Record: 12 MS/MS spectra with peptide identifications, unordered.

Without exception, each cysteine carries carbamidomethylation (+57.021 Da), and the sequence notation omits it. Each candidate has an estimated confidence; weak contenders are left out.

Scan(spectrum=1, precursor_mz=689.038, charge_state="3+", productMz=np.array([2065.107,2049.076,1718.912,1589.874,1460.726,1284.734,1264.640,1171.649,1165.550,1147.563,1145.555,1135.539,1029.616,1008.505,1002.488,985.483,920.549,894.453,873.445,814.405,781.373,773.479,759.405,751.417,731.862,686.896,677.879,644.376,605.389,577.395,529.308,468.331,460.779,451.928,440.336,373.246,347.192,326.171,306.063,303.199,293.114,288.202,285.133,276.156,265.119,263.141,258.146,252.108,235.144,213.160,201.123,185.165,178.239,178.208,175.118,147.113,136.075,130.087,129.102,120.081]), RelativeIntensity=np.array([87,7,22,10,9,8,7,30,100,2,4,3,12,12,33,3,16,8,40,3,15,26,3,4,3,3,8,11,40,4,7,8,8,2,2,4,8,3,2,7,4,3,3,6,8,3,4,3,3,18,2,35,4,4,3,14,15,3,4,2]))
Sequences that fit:
  RVIVHPAFHNISFAEAEK [secure, 99%]
Mods: none
Cleavages seen: 11 of 17
Peak labels: 2065.107 (prec), 605.389 (b5), 1171.649 (b10), 773.479 (b7), 1718.912 (b15), 920.549 (b8), 781.373 (y7), 147.113 (y1), 1008.505 (y9), 1589.874 (b14), 1460.726 (y13), 1284.734 (b11), 347.192 (y3), 894.453 (y8), 460.779 (b8^2+), 677.879 (b12-NH3^2+), 468.331 (b4), 303.199 (b5^2+), 529.308 (b9^2+), 276.156 (y2), 129.102 (y1-H2O), 577.395 (a5), 258.146 (y2-H2O), 1145.555 (y10), 751.417 (b13-NH3^2+), 130.087 (y1-NH3), 440.336 (a4), 120.081 (b2-NH3^2+)

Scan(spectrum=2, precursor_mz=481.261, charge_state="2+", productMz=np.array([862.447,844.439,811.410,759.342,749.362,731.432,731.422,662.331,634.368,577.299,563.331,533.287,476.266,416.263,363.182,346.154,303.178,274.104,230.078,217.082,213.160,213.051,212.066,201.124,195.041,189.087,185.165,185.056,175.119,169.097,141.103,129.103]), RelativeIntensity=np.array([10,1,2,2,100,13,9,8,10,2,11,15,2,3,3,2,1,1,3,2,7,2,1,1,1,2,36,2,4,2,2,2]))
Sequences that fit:
  VISEGLGMR [secure, 99%]
Mods: none
Cleavages seen: 7 of 8
Peak labels: 749.362 (y7), 185.165 (a2), 533.287 (y5), 862.447 (y8), 662.331 (y6), 213.160 (b2), 175.119 (y1), 363.182 (y3), 189.087 (internal SE-CO), 346.154 (y3-NH3), 476.266 (y4), 217.082 (internal SE), 274.104 (internal SEG), 844.439 (y8-H2O), 201.124 (internal IS)

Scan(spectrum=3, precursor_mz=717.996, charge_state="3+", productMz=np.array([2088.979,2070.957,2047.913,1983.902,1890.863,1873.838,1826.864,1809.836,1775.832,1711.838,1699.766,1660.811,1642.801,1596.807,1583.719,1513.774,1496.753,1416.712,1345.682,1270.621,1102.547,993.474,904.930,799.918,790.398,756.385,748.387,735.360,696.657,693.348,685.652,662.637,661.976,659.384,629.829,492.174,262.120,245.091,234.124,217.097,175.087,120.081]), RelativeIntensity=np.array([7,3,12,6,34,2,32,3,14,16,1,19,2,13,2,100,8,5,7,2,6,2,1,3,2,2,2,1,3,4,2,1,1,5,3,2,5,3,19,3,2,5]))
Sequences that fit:
  NFDDM(ox)PASRPGSSDTSARPK [probable, 90%]
Mods: oxidation on M5
Cleavages seen: 9 of 19
Peak labels: 1513.774 (y15), 1890.863 (y18), 1826.864 (y18-CH4SO), 234.124 (a2), 1660.811 (y16), 1711.838 (y17-CH4SO), 1775.832 (y17), 1596.807 (y16-CH4SO), 1496.753 (y15-NH3), 1345.682 (y13), 1102.547 (y11), 120.081 (immonium F), 262.120 (b2), 659.384 (y6), 1416.712 (y14), 629.829 (y12^2+), 245.091 (b2-NH3), 748.387 (y15-H2O^2+), 1873.838 (y18-NH3), 492.174 (b4), 1642.801 (y16-H2O)

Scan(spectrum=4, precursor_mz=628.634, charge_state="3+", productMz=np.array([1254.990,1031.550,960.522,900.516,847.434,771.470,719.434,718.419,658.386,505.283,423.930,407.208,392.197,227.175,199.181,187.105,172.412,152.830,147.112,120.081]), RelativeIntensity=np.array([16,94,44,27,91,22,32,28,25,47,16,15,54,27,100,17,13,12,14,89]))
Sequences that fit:
  MSETVDNFIDNIINMK [probable, 90%]
Mods: none
Cleavages seen: 5 of 15
Peak labels: 199.181 (internal II-CO), 847.434 (y7), 120.081 (immonium F), 392.197 (y3), 505.283 (y4), 960.522 (y8), 227.175 (internal II), 147.112 (y1)

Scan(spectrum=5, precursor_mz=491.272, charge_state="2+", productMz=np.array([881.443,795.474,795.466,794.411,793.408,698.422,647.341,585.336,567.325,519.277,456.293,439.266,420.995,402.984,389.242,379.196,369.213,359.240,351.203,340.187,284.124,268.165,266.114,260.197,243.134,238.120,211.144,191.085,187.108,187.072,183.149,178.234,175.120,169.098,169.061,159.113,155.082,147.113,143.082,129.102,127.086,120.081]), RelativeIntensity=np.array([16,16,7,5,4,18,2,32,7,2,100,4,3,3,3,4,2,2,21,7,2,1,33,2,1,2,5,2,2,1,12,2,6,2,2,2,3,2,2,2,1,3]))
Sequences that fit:
  EGPLEPALR [secure, 99%]
Mods: none
Cleavages seen: 6 of 8
Peak labels: 456.293 (y4), 266.114 (b3-H2O), 585.336 (y5), 698.422 (y6), 795.474 (y7), 183.149 (internal PL-CO), 567.325 (y5-H2O), 340.187 (internal PLE), 175.120 (y1), 211.144 (internal PL), 439.266 (y4-NH3), 379.196 (b4-H2O), 155.082 (internal GP), 359.240 (y3), 169.061 (b2-H2O), 284.124 (b3), 169.098 (internal PA), 268.165 (internal GPL), 187.072 (b2), 127.086 (internal GP-CO), 243.134 (internal LE)

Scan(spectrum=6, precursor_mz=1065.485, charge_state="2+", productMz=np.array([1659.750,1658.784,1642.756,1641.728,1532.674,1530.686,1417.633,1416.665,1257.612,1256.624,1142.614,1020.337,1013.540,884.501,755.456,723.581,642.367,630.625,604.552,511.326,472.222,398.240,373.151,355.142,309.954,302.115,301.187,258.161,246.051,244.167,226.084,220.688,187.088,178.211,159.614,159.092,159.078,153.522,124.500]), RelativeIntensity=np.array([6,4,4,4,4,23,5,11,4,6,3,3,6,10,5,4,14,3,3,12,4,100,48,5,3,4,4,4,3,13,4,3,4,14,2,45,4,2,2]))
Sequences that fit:
  ADWVQNCDQEEIMLPGPK [secure, 99%]
Mods: only the fixed ones
Cleavages seen: 13 of 17
Peak labels: 398.240 (y4), 373.151 (b3), 159.092 (immonium W), 1530.686 (y13), 642.367 (y6), 244.167 (y2), 511.326 (y5), 1416.665 (y12), 884.501 (y8), 1013.540 (y9), 1256.624 (y11), 355.142 (b3-H2O), 755.456 (y7), 472.222 (b4), 302.115 (internal DW), 1641.728 (y14-NH3), 301.187 (y3), 1658.784 (y14), 159.078 (a2)

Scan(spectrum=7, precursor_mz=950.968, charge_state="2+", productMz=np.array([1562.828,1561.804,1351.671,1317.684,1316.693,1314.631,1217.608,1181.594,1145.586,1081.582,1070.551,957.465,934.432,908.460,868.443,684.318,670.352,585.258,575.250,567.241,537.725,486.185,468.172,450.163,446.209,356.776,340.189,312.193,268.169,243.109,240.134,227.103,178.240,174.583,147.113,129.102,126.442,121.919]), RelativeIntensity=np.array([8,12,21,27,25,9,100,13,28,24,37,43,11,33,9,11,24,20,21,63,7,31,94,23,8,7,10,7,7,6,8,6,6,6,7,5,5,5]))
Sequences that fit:
  (pyro)-QGSETVVFLATDHTVEGK [probable, 90%]
Mods: cyclisation to pyroglutamate on the N-terminus
Cleavages seen: 7 of 17
Peak labels: 1217.608 (y11), 468.172 (b5-H2O), 567.241 (b6-H2O), 957.465 (y9), 1070.551 (y10), 486.185 (b5), 1316.693 (y12), 670.352 (y6), 585.258 (b6), 684.318 (b7), 147.113 (y1), 129.102 (y1-H2O)

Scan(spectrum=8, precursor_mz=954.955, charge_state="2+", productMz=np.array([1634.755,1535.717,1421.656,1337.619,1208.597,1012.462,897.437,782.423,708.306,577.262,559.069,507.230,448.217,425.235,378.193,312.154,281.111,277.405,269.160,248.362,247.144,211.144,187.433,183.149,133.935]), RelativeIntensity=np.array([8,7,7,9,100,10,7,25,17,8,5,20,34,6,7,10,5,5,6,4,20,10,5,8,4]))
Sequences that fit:
  LPVDM(ox)EPVDDSPIYFR [probable, 90%]
Mods: oxidation on M5
Cleavages seen: 7 of 15
Peak labels: 1208.597 (y10), 782.423 (y6), 211.144 (b2), 1012.462 (b9), 312.154 (internal PVD), 1337.619 (y11), 183.149 (a2), 897.437 (b8), 425.235 (b4)

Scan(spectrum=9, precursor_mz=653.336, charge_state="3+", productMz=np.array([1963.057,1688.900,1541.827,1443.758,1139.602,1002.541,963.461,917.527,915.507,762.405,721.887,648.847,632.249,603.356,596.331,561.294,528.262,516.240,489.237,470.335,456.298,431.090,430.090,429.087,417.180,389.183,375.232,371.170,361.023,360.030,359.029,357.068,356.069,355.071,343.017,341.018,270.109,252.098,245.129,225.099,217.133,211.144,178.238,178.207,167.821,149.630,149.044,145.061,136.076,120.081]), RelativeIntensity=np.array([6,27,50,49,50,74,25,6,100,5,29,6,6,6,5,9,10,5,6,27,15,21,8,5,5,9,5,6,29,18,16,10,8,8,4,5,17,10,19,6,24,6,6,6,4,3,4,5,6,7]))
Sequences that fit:
  DGPFVFGVHSPSQFPIAR [probable, 90%]
Mods: none
Cleavages seen: 7 of 17
Peak labels: 915.507 (y8), 1002.541 (y9), 1139.602 (y10), 1541.827 (y14), 721.887 (y13^2+), 1688.900 (y15), 217.133 (internal PF-CO), 245.129 (internal PF), 270.109 (b3), 456.298 (y4), 252.098 (b3-H2O), 389.183 (a4), 561.294 (y10-H2O^2+), 120.081 (immonium F), 225.099 (internal HS), 211.144 (internal PI), 417.180 (b4), 762.405 (y14-H2O^2+), 145.061 (a2)

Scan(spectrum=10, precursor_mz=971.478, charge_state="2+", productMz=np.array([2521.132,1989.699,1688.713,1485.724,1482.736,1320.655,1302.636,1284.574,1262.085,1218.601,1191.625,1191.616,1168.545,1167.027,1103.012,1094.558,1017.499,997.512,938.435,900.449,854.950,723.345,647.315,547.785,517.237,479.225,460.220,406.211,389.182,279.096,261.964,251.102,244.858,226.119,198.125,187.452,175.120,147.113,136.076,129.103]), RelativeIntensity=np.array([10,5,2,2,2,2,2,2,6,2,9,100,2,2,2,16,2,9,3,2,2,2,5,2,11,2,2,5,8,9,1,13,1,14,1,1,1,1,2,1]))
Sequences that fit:
  YAPQYQPPPPGVPYPDR [probable, 90%]
Mods: none
Cleavages seen: 7 of 16
Peak labels: 1191.616 (y11), 1094.558 (y10), 226.119 (internal PQ), 517.237 (internal PQYQ), 997.512 (y9), 389.182 (internal PQY), 647.315 (y5), 136.076 (immonium Y), 1482.736 (y13), 900.449 (y8), 547.785 (y10^2+), 460.220 (b4), 198.125 (internal PQ-CO), 175.120 (y1)

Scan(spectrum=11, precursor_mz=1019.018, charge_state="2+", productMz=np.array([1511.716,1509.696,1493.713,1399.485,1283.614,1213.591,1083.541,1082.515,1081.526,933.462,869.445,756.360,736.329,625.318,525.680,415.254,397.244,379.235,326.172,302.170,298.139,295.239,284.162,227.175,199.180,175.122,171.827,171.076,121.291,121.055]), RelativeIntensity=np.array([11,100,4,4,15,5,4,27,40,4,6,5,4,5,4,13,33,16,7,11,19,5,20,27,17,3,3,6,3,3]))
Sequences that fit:
  LISTLPEAMPDLMTEFTK [probable, 90%]
Mods: none
Cleavages seen: 8 of 17
Peak labels: 1509.696 (y13), 1081.526 (y9), 397.244 (b4-H2O), 227.175 (b2), 284.162 (internal IST-H2O), 298.139 (internal PEA), 199.180 (a2), 1283.614 (y11), 415.254 (b4), 302.170 (internal IST), 326.172 (internal PDL), 869.445 (y7), 625.318 (y5), 756.360 (y6)

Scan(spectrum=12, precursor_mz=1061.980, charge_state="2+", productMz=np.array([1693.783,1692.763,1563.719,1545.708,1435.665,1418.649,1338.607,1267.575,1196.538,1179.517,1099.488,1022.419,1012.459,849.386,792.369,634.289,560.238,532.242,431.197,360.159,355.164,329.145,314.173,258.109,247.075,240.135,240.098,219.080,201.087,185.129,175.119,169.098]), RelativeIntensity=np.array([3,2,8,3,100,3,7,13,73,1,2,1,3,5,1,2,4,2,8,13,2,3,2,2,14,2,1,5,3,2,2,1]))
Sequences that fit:
  DMLAEQPAAPSYGSAAQMER [secure, 99%]
Mods: none
Cleavages seen: 14 of 19
Peak labels: 1435.665 (y14), 1196.538 (y11), 247.075 (b2), 360.159 (b3), 1267.575 (y12), 1563.719 (y15), 431.197 (b4), 1338.607 (y13), 219.080 (a2), 849.386 (y8), 560.238 (b5), 1545.708 (y15-H2O), 329.145 (internal AEQ), 1012.459 (y9), 201.087 (internal AE), 258.109 (internal EQ), 240.135 (internal PAA), 634.289 (y5), 532.242 (a5), 1692.763 (y16), 355.164 (internal EQP), 175.119 (y1), 314.173 (internal LAE), 185.129 (internal LA), 1099.488 (y10), 240.098 (internal EQ-H2O), 1179.517 (y11-NH3), 169.098 (internal PA), 792.369 (y7)

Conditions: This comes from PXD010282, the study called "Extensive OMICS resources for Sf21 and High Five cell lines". Organisms in this study: Spodoptera frugiperda and Trichoplusia ni. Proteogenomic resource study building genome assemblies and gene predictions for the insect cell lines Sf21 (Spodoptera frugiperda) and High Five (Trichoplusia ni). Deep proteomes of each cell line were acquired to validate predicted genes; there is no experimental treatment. Digested with trypsin. Peaks come from MaxQuant's processed lists, in which most multiply charged fragments are given as 1+.